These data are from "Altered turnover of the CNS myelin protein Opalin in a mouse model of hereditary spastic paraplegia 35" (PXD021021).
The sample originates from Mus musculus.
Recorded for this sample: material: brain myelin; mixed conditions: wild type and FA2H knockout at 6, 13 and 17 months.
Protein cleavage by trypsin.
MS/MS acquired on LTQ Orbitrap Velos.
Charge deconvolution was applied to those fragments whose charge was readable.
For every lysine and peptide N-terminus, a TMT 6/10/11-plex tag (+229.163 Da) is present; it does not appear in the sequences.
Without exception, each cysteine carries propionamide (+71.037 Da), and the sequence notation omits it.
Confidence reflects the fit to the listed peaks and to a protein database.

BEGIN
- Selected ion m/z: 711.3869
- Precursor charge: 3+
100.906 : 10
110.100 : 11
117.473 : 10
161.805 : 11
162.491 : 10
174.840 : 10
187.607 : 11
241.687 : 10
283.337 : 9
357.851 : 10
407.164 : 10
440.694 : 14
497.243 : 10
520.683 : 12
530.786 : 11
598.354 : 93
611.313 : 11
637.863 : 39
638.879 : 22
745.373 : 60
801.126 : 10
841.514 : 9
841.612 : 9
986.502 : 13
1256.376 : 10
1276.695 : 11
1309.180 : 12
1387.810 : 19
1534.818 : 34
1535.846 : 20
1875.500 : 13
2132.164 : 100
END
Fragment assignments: 598.354: b3; 637.863: b11++; 745.373: y6; 986.502: y9; 1387.810: b12; 1534.818: y15; 2132.164: precursor
Ranking:
  RPDPGPSPLGAIPELGCR - 60%